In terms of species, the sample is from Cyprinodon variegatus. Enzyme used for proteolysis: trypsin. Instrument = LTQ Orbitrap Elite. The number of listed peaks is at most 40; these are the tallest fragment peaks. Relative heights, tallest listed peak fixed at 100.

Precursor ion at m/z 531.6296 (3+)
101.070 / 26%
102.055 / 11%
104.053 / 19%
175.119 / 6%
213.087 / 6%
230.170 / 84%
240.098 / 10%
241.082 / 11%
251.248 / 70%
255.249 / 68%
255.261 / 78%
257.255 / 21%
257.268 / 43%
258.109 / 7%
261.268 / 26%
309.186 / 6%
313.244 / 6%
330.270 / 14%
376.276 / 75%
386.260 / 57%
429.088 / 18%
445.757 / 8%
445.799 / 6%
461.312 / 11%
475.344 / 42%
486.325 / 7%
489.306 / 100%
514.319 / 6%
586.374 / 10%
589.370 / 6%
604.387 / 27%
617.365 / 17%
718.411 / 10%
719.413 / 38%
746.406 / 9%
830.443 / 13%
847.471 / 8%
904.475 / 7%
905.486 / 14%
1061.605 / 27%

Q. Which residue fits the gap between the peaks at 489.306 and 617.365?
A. Peak-to-peak difference 128.059; matches glutamine (Q), residue mass 128.059.

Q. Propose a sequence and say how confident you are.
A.
1. MK(tmt)QEQDEVK(tmt), 0.99

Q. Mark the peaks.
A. imm(Q) at 101.070, imm(E) at 102.055, imm(M) at 104.053, cleaved tag at 230.170, b3²⁺ at 309.186, y1 at 376.276, a2 at 461.312, y2 at 475.344, b2 at 489.306, y3-H2O at 586.374, a3 at 589.370, y3 at 604.387, b3 at 617.365, a4 at 718.411, y4 at 719.413, b4 at 746.406, y5-NH3 at 830.443, y5 at 847.471

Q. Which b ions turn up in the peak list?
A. b2, b3 and b4.

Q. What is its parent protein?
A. Calreticulin (A0A3Q2G0E5), residues 356 to 364.

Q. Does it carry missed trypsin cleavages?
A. 1 altogether: after K2.